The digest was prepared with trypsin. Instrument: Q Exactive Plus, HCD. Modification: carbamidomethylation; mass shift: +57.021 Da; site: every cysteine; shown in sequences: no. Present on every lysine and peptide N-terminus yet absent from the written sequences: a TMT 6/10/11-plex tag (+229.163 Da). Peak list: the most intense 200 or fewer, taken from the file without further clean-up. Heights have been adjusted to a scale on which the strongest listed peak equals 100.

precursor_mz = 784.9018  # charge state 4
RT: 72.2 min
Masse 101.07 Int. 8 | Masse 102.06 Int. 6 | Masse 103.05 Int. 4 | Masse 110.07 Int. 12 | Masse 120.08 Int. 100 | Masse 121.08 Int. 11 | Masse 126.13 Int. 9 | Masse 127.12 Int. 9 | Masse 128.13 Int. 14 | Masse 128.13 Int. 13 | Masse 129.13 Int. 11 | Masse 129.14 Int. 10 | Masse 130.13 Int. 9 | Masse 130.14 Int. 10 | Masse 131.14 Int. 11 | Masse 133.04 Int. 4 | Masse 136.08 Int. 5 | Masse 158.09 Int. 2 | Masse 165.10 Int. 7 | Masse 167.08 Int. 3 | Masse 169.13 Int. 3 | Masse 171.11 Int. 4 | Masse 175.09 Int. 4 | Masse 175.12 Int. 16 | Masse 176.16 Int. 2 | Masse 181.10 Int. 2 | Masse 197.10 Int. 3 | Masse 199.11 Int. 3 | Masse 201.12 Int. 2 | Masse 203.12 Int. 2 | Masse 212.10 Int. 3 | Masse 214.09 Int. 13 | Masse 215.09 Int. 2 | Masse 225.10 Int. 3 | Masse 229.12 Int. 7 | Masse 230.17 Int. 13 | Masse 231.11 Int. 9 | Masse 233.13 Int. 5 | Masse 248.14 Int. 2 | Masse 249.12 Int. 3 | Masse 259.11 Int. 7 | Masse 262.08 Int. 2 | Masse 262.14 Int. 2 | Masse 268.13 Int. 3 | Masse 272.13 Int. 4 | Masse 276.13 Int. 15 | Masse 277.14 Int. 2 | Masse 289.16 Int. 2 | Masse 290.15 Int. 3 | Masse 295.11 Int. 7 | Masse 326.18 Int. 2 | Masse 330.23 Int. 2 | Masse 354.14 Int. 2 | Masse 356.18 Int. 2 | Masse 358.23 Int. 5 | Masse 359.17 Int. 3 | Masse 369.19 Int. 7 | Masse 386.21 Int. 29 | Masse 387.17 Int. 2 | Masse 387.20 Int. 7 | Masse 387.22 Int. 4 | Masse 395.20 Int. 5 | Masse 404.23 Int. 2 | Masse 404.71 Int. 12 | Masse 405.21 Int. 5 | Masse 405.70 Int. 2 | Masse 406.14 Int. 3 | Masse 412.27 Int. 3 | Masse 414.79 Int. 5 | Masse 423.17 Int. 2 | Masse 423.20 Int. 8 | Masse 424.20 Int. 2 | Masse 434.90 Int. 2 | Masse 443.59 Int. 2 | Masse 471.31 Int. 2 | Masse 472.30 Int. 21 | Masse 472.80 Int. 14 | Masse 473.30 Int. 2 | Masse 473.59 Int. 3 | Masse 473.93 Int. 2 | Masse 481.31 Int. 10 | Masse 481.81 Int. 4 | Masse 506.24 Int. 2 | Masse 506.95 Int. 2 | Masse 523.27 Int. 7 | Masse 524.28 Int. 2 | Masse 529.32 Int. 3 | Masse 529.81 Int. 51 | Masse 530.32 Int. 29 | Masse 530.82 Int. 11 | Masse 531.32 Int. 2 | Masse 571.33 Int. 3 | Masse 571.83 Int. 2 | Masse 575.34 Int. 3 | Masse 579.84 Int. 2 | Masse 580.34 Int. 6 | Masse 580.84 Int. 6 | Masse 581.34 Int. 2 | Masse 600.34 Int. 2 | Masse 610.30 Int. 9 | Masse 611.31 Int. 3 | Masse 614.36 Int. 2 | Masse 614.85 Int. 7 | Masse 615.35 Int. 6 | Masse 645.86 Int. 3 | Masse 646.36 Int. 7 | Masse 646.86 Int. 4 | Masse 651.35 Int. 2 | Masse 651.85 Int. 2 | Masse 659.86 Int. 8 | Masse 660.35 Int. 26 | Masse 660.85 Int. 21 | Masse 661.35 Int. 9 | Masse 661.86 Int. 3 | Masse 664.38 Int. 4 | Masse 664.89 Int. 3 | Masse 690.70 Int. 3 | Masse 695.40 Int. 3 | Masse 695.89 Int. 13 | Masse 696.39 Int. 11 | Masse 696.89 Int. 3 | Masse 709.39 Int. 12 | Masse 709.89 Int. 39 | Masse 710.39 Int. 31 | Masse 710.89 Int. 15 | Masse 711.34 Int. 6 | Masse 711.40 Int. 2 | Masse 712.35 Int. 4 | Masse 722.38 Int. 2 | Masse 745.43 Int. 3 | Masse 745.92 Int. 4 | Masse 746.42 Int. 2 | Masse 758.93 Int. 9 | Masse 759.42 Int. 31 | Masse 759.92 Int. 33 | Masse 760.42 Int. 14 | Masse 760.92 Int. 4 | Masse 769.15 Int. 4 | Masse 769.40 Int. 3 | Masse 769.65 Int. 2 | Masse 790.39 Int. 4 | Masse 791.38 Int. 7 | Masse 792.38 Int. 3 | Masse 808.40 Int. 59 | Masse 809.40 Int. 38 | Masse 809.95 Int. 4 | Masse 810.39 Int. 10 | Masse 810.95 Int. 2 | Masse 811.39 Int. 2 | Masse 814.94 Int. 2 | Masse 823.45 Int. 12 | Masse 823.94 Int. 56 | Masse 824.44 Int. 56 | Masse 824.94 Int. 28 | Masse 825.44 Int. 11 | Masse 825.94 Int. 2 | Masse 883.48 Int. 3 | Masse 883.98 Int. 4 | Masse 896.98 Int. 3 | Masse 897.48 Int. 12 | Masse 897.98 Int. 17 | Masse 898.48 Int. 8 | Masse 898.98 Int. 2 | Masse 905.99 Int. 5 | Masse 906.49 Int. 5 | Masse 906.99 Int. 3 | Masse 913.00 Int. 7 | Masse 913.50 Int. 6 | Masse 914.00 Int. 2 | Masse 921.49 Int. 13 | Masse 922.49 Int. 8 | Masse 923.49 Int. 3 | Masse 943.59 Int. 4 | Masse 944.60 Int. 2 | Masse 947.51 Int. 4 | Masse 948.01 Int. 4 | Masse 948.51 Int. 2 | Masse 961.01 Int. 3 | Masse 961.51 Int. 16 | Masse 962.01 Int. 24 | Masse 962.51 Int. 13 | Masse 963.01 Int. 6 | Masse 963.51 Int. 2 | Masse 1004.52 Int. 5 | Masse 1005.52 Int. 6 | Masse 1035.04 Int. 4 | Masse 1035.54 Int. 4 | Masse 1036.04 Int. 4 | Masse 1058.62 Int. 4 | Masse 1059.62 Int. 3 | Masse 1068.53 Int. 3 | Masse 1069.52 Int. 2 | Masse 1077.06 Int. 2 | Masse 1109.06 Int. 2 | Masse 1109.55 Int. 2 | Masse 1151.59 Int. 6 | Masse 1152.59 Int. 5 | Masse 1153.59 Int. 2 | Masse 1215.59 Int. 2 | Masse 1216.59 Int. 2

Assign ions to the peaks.
175.12 y1, 289.16 y2, 386.21 y3, 523.27 y4, 262.14 y4 2+, 610.30 y5, 356.18 y6 2+, 808.40 y7, 404.71 y7 2+, 921.49 y8, 1068.53 y9, 1215.59 y10, 810.39 y13 2+, 358.23 b1, 471.31 b2, 414.79 b3 2+, 943.59 b4, 472.30 b4 2+, 1058.62 b5, 529.81 b5 2+, 580.34 b6 2+, 660.35 b7 2+, 709.89 b8 2+, 759.42 b9 2+, 823.94 b10 2+, 897.48 b11 2+, 961.51 b12 2+, 1035.04 b13 2+, 158.09 y1-NH3, 272.13 y2-NH3, 369.19 y3-NH3, 506.24 y4-NH3, 790.39 y7-H2O, 791.38 y7-NH3, 1004.52 y9-CH4SO, 1151.59 y10-CH4SO, 571.33 b6-H2O 2+, 651.35 b7-H2O 2+, 814.94 b10-H2O 2+, 330.23 a1, 171.11 int. PT-CO, 181.10 int. PT-H2O, 197.10 int. SH-CO, 199.11 int. PT, 201.12 int. VE-CO, 212.10 int. PN, 225.10 int. SH, 229.12 int. VE, 248.14 int. FQ-CO, 262.08 int. TC, 276.13 int. FQ, 295.11 int. FM(+15.99), 359.17 int. CVV, 423.17 int. QFM(+15.99), 423.20 int. FQF, 101.07 imm(Q), 102.06 imm(E), 110.07 imm(H), 120.08 imm(F), 133.04 imm(C(cam)), 230.17 intact tag, 126.13 reporter, 127.12 reporter, 128.13 reporter, 128.13 reporter, 129.13 reporter, 129.14 reporter, 130.13 reporter, 130.14 reporter, 131.14 reporter, 121.08 imm(F) isotope, 277.14 int. FQ isotope, 387.22 y3 isotope, 405.21 y7 2+ isotope, 424.20 int. FQF isotope, 472.80 b4 2+ isotope, 473.30 b4 2+ 2nd isotope, 524.28 y4 isotope, 530.32 b5 2+ isotope, 530.82 b5 2+ 2nd isotope, 531.32 b5 2+ 3rd isotope, 571.83 b6-H2O 2+ isotope, 580.84 b6 2+ isotope, 581.34 b6 2+ 2nd isotope, 611.31 y5 isotope, 660.85 b7 2+ isotope, 661.35 b7 2+ 2nd isotope, 661.86 b7 2+ 3rd isotope, 710.39 b8 2+ isotope, 710.89 b8 2+ 2nd isotope, 711.40 b8 2+ 3rd isotope, 759.92 b9 2+ isotope, 760.42 b9 2+ 2nd isotope, 760.92 b9 2+ 3rd isotope, 792.38 y7-NH3 isotope, 809.40 y7 isotope, 824.44 b10 2+ isotope, 824.94 b10 2+ 2nd isotope, 825.44 b10 2+ 3rd isotope, 897.98 b11 2+ isotope, 898.48 b11 2+ 2nd isotope, 898.98 b11 2+ 3rd isotope, 922.49 y8 isotope, 923.49 y8 2nd isotope, 944.60 b4 isotope, 962.01 b12 2+ isotope, 962.51 b12 2+ 2nd isotope, 963.01 b12 2+ 3rd isotope, 1005.52 y9-CH4SO isotope, 1035.54 b13 2+ isotope, 1036.04 b13 2+ 2nd isotope, 1059.62 b5 isotope, 1152.59 y10-CH4SO isotope, 1153.59 y10-CH4SO 2nd isotope, 1216.59 y10 isotope

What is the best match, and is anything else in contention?
QLKDN(+0.98)TCVVEFQFM(+15.99)LPTSHPNR
Reliability: 99%
Other possibilities: n/a

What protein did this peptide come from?
Acetyl-CoA carboxylase 1 (Acaca, Q5SWU9), residues 1169 to 1190.

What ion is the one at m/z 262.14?
The peak at m/z 262.14 is assigned to y4 2+, which represents the last 4 residues (HPNR), charge 2+.